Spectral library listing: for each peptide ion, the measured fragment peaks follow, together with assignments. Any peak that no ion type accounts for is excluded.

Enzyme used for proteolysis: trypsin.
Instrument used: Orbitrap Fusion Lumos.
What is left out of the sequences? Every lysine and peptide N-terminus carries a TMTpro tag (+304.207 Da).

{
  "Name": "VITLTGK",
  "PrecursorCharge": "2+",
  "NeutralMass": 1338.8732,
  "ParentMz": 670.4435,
  "mz_values": [305.214, 376.287, 404.282, 451.319, 508.341, 517.366, 609.390, 618.415, 713.484, 722.474, 731.499, 823.516, 832.540, 936.603],
  "intensity_values": [48, 22, 66, 100, 44, 35, 41, 26, 8, 14, 24, 37, 12, 25],
  "ann": ["tag ion", "a1", "b1", "y1", "y2", "b2", "y3", "b3", "b4-H2O", "y4", "b4", "y5", "b5", "y6"]
}
Confidence: firm

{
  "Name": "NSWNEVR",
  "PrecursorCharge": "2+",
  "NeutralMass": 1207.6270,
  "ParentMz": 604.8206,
  "mz_values": [175.118, 274.187, 305.214, 419.260, 506.288, 596.302, 692.372, 806.412, 935.451],
  "intensity_values": [96, 100, 41, 25, 59, 30, 29, 47, 31],
  "ann": ["y1", "y2", "tag ion", "b1", "b2", "precursor-NH3++", "b3", "b4", "b5"]
}
Confidence: firm

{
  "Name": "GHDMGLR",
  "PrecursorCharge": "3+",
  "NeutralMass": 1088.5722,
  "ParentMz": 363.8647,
  "mz_values": [110.071, 158.092, 175.119, 250.151, 253.093, 271.176, 298.660, 304.096, 305.214, 307.664, 328.197, 334.241, 345.224, 362.236, 401.696, 459.238, 471.301, 476.264, 499.294, 573.281, 574.264, 591.291, 614.322, 711.322, 728.352],
  "intensity_values": [68, 9, 20, 33, 3, 5, 3, 8, 7, 37, 9, 9, 36, 100, 8, 5, 3, 70, 7, 4, 4, 56, 5, 1, 7],
  "ann": ["imm(H)", "y1-NH3", "y1", "b2++", "int. HD", "y2-NH3", "b3-H2O++", "int. DMG", "tag ion", "b3++", "y3-NH3", "a1", "y3", "b1", "b5++", "y4-NH3", "a2", "y4", "b2", "y5-H2O", "y5-NH3", "y5", "b3", "y6-NH3", "y6"]
}
Confidence: firm